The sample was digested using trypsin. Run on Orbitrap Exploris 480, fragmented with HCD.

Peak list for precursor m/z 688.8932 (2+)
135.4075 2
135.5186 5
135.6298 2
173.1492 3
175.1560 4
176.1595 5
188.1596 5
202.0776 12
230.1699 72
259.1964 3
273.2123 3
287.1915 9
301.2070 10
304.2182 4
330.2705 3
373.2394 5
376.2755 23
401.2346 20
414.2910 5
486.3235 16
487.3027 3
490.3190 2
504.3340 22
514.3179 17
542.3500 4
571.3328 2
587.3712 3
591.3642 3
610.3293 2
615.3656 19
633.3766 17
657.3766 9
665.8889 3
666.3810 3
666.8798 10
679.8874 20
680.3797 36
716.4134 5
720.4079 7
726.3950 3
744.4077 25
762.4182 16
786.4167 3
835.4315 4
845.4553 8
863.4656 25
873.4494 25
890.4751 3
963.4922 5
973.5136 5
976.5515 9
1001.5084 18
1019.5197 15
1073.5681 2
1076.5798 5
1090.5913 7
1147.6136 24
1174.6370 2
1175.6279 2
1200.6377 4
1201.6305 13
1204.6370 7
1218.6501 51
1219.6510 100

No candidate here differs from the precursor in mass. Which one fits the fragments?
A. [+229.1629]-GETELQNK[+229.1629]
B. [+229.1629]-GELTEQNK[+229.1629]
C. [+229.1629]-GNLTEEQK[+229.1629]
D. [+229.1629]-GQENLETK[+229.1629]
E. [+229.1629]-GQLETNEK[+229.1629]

The answer is C. A count of matched b and y ions gives 5 for A, 5 for B, 14 for C, 4 for D and 6 for E.

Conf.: confident
Fragment matches:
tag ion: 230.17
a1: 259.20
b1: 287.19
a2: 373.24
y1: 376.28
b2: 401.23
a3: 486.32
y2-17: 487.30
y2: 504.33
b3: 514.32
a4: 587.37
b4: 615.37
y3: 633.38
p-18^2: 679.89
p-17^2: 680.38
a5: 716.41
b5-18: 726.40
b5: 744.41
y4: 762.42
y5-18: 845.46
y5: 863.47
b6: 873.45
a7: 973.51
y6: 976.55
b7: 1001.51
y7-17: 1073.57
y7: 1090.59